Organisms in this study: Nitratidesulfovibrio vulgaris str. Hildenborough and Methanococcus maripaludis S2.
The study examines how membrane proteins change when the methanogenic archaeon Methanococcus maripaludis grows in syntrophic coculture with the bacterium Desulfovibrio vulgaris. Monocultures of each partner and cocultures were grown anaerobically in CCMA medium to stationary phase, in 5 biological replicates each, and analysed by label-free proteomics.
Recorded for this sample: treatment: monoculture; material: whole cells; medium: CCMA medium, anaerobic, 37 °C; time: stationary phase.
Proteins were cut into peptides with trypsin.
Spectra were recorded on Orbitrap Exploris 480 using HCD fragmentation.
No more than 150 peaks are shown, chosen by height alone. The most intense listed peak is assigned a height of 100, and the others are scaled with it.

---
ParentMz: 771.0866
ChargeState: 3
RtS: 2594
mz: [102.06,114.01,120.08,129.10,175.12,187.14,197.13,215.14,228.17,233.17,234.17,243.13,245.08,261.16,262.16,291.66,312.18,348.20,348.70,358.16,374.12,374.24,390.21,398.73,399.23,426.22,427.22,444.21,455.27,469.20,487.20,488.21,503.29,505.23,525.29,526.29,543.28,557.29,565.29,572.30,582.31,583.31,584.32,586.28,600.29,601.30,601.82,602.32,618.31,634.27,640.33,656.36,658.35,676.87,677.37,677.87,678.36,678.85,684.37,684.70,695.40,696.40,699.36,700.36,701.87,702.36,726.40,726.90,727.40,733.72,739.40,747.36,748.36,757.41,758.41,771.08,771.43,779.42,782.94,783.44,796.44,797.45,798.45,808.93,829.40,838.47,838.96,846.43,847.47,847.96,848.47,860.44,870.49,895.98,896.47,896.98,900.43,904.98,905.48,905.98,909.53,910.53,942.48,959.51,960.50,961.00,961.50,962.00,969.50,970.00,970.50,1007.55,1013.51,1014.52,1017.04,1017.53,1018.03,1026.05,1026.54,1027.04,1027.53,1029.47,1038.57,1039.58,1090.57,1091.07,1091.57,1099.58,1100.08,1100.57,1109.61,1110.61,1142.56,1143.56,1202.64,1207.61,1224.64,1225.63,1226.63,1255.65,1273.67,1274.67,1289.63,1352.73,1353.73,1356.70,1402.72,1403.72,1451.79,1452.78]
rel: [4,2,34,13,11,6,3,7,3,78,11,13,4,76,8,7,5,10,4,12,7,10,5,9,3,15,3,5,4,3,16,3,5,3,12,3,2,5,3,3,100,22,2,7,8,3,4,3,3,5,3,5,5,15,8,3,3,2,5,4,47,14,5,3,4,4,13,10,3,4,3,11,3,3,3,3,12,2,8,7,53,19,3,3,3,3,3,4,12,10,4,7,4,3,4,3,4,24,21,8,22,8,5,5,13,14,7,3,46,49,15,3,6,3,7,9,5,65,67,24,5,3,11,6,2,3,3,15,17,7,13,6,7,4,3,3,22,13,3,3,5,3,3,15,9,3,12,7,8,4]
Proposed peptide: LFIEDEIVKDAELTIGVNHR [0.99]
Modified residues: none; Molecular formula: C103H167N27O33; Monoisotopic mass: 2310.2220 Da; Matched intensity: 87%; Bond coverage: 19 of 19; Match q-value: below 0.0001; Measured neutral mass: 2310.238 Da
Peak annotations: 102.06 immonium E; 120.08 immonium F; 175.12 y1; 187.14 int LT-CO; 197.13 int LT-H2O; 215.14 int LT; 228.17 int VK; 233.17 a2; 234.17 a2 iso1; 243.13 int IE; 245.08 int ED; 261.16 b2; 262.16 b2 iso1; 291.66 y5²⁺; 312.18 y2; 348.20 y6²⁺; 348.70 y6²⁺ iso1; 358.16 int IED; 374.12 int EDE; 374.24 b3; 390.21 int FIE; 398.73 y7²⁺; 399.23 y7²⁺ iso1; 426.22 y3; 427.22 y3 iso1; 444.21 int KDAE; 455.27 y8²⁺; 487.20 int IEDE; 488.21 int IEDE iso1; 503.29 b4; 505.23 int FIED; 525.29 y4; 526.29 y4 iso1; 565.29 y5-NH3; 582.31 y5; 583.31 y5 iso1; 584.32 y5 iso2; 601.82 b10²⁺; 602.32 b10²⁺ iso1; 618.31 b5; 676.87 y12²⁺; 677.37 y12²⁺ iso1; 677.87 y12²⁺ iso2; 678.36 y6-NH3; 684.37 y18³⁺; 684.70 y18³⁺ iso1; 695.40 y6; 696.40 y6 iso1; 701.87 b12²⁺; 726.40 y13²⁺; 726.90 y13²⁺ iso1; 727.40 y13²⁺ iso2; 747.36 b6; 748.36 b6 iso1; 779.42 y7-NH3; 782.94 y14²⁺; 783.44 y14²⁺ iso1; 796.44 y7; 797.45 y7 iso1; 798.45 y7 iso2; 808.93 b14²⁺; 838.47 y15-H2O²⁺; 838.96 y15-H2O²⁺ iso1; 847.47 y15²⁺; 847.96 y15²⁺ iso1; 848.47 y15²⁺ iso2; 860.44 b7; 895.98 y16-H2O²⁺; 896.47 y16-NH3²⁺; 896.98 y16-NH3²⁺ iso1; 904.98 y16²⁺; 905.48 y16²⁺ iso1; 905.98 y16²⁺ iso2; 909.53 y8; 910.53 y8 iso1; 959.51 b8; 960.50 y17-H2O²⁺; 961.00 y17-H2O²⁺ iso1; 961.50 y17-H2O²⁺ iso2; 962.00 y17-H2O²⁺ iso3; 969.50 y17²⁺; 970.00 y17²⁺ iso1; 970.50 y17²⁺ iso2; 1017.04 y18-H2O²⁺; 1026.05 y18²⁺; 1026.54 y18²⁺ iso1; 1027.04 y18²⁺ iso2; 1038.57 y9; 1039.58 y9 iso1; 1090.57 y19-H2O²⁺; 1091.07 y19-H2O²⁺ iso1; 1091.57 y19-H2O²⁺ iso2; 1099.58 y19²⁺; 1100.08 y19²⁺ iso1; 1109.61 y10; 1110.61 y10 iso1; 1202.64 b10; 1207.61 y11-NH3; 1224.64 y11; 1255.65 b11-H2O; 1273.67 b11; 1274.67 b11 iso1; 1352.73 y12; 1353.73 y12 iso1; 1402.72 b12; 1403.72 b12 iso1; 1451.79 y13; 1452.78 y13 iso1